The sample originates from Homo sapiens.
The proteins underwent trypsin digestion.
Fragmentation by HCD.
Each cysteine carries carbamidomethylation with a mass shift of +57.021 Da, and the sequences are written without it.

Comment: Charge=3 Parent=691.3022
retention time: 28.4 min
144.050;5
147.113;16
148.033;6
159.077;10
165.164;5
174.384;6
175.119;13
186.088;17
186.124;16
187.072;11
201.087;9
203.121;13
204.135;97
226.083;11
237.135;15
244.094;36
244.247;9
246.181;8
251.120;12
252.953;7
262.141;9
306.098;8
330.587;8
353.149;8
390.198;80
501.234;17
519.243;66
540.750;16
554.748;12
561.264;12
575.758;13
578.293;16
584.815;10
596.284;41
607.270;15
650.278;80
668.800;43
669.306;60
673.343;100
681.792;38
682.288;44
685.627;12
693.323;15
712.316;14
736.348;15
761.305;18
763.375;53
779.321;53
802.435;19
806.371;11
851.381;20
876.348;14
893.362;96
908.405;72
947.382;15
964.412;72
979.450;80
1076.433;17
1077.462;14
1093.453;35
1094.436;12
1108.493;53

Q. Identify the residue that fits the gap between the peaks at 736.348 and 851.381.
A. Subtraction gives 115.033, which matches the residue mass of aspartate (D) (115.027).

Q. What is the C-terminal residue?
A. It is lysine (K).

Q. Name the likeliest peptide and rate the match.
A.
1. KTYGQSADGAEANEMEGEGK: 99%

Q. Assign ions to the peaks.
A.
147.113 y1
159.077 internal SA
186.088 internal GQ
186.124 y2-H2O
187.072 internal AD
201.087 internal AE
204.135 y2
226.083 internal NE-H2O
244.094 internal NE
251.120 y5-H2O^2
390.198 y4
501.234 y5-H2O
519.243 y5
554.748 b11^2
561.264 b5-NH3
578.293 b5
650.278 y6
685.627 p-NH3^3
736.348 b7
761.305 y7-H2O
779.321 y7
851.381 b8
876.348 y8-NH3
893.362 y8
908.405 b9
947.382 y9-NH3
964.412 y9
979.450 b10
1076.433 y10-NH3
1093.453 y10
1108.493 b11